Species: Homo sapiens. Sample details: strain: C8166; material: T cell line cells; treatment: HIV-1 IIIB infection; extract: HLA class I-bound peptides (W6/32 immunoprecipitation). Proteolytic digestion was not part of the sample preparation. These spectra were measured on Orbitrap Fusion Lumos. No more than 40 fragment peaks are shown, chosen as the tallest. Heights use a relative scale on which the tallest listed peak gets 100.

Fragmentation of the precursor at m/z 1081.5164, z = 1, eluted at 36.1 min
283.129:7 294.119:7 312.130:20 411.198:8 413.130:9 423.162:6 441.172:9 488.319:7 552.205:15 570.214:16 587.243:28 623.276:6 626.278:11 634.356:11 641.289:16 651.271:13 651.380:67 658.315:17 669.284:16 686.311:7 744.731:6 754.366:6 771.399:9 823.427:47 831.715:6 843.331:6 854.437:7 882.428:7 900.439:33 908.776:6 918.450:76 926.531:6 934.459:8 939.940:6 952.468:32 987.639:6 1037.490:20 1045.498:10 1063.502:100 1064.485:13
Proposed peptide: EEGDRVITY
Certainty: 0.99
Modified residues: none; Chemical formula: C46H72N12O18; Monoisotopic mass: 1080.5088 Da; Matched intensity: 59%; Bonds covered: 7 of 8; Organism: Homo sapiens; Measured neutral mass: 1080.509 Da; Order not fixed by the main ion series: G3-D4
Interpreted peaks:
precursor-H2O	1063.502
y5	651.380
y7	823.427
b8	900.439
y8	952.468
b5	587.243
a6	658.315
b5-NH3	570.214
b6-NH3	669.284
precursor-NH3	1064.485
y5-NH3	634.356
b4-H2O	413.130
y8-H2O	934.459
b8-H2O	882.428
y2	283.129
b6	686.311